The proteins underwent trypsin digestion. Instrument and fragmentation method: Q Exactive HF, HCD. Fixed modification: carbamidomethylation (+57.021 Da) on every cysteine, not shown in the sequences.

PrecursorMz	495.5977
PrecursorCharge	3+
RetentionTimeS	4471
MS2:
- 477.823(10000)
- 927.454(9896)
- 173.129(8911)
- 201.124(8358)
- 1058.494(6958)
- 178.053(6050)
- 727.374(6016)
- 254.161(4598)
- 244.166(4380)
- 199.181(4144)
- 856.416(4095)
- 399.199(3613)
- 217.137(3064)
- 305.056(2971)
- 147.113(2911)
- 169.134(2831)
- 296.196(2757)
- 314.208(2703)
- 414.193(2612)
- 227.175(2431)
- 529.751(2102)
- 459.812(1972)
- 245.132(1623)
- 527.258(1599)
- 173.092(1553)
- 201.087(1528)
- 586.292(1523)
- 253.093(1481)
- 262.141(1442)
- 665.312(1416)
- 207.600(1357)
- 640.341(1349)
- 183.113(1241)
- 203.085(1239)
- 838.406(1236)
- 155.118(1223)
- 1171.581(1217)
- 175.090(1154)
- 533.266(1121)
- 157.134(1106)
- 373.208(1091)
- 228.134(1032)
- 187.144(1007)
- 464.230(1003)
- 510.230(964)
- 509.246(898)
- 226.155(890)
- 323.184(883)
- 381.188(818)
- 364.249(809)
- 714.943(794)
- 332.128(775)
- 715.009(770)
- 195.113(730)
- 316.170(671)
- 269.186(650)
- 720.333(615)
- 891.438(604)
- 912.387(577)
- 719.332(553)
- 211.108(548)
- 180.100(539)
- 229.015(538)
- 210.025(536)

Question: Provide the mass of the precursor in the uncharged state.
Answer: 1483.771 Da, calculated as (m/z − 1.00728) × 3.

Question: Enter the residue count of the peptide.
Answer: It has 13 residues.

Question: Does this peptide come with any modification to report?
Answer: No, none.

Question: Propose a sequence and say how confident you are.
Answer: LSLLMAESLQHDK
P(correct): 99%

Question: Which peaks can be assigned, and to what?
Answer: y1 (147.113), int AE-28 (173.092), a2 (173.129), int MA-28 (175.090), b2-18 (183.113), int LL-28 (199.181), int AE (201.087), b2 (201.124), int MA (203.085), int LM-28 (217.137), int LL (227.175), int LM (245.132), int HD (253.093), y2 (262.141), b3-18 (296.196), b3 (314.208), int LMA (316.170), int MAE (332.128), y3-18 (381.188), y3 (399.199), y8^2+ (464.230), y4-18 (509.246), y4-17 (510.230), y4 (527.258), y9^2+ (529.751), y10^2+ (586.292), y5 (640.341), y6 (727.374), y7-18 (838.406), y7 (856.416), y8 (927.454), y9 (1058.494), y10 (1171.581)